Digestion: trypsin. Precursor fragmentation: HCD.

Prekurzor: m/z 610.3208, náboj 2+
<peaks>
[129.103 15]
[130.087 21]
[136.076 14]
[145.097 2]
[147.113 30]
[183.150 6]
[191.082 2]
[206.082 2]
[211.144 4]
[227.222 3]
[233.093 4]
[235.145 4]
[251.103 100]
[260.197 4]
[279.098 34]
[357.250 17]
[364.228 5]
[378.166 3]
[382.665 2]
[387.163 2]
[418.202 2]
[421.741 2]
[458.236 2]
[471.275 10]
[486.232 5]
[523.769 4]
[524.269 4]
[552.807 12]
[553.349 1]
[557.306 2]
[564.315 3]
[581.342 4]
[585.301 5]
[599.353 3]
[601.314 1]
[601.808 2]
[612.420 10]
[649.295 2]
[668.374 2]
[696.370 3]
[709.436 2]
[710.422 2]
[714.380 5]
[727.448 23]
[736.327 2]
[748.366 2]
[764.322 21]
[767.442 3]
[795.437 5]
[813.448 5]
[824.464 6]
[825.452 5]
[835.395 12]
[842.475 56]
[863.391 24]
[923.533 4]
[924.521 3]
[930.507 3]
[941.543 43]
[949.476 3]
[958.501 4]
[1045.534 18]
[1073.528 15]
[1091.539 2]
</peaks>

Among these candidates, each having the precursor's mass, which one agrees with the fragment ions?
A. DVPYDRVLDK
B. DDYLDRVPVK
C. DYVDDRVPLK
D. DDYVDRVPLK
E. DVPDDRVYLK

C fits best. Compare the matched b and y ions: 4 for A, 3 for B, 17 for C, 11 for D and 4 for E.

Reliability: high, 99%
Matched peaks: 129.103 -> y1-18, 130.087 -> y1-17, 136.076 -> imm(Y), 147.113 -> y1, 183.150 -> int PL-28, 211.144 -> int PL, 251.103 -> a2, 260.197 -> y2, 279.098 -> b2, 357.250 -> y3, 364.228 -> y6^2+, 378.166 -> b3, 382.665 -> b6^2+, 387.163 -> int DDR, 421.741 -> y7^2+, 471.275 -> y8^2+, 486.232 -> int VDDR, 552.807 -> y9^2+, 601.314 -> parent-18^2+, 601.808 -> parent-17^2+, 612.420 -> y5, 709.436 -> y6-18, 710.422 -> y6-17, 727.448 -> y6, 736.327 -> a6, 764.322 -> b6, 824.464 -> y7-18, 825.452 -> y7-17, 835.395 -> a7, 842.475 -> y7, 863.391 -> b7, 923.533 -> y8-18, 924.521 -> y8-17, 941.543 -> y8, 1045.534 -> a9, 1073.528 -> b9